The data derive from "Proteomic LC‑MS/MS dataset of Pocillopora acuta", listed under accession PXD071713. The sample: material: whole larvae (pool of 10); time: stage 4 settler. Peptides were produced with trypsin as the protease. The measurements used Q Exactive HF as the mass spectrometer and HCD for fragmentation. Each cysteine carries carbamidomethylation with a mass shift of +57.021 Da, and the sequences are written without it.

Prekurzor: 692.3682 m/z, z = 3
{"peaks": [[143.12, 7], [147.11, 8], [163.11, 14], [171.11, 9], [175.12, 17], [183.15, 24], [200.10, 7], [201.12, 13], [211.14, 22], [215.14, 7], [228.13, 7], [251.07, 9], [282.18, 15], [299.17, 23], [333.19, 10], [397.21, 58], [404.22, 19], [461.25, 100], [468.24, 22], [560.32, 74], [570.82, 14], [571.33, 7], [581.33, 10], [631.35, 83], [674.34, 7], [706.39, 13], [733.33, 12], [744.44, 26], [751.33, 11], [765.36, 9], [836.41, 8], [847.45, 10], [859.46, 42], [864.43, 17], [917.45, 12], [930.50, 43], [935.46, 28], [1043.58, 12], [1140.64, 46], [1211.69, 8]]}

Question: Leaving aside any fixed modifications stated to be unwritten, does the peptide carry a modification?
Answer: Nope.

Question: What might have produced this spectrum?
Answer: VAQMSSFIAPLADLAVGAASR
Confidence in the match: secure

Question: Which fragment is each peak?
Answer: 461.25: y_5 | 631.35: y_7 | 560.32: y_6 | 397.21: PLAD internal | 1140.64: y_12 | 930.50: y_10 | 859.46: y_9 | 935.46: b_9 | 744.44: y_8 | 183.15: PL-CO internal | 299.17: b_3 | 211.14: PL internal | 404.22: y_4 | 864.43: b_8 | 175.12: y_1 | 282.18: IAP internal | 570.82: y_12^2 | 917.45: b_9-H2O | 1043.58: y_11 | 733.33: b_7-H2O | 333.19: y_3 | 171.11: b_2 | 143.12: a_2 | 228.13: AVG internal | 200.10: AQ internal

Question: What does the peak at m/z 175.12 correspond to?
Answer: The ion observed at m/z 175.12 is y_1. It represents the last residue (R), charge 1+.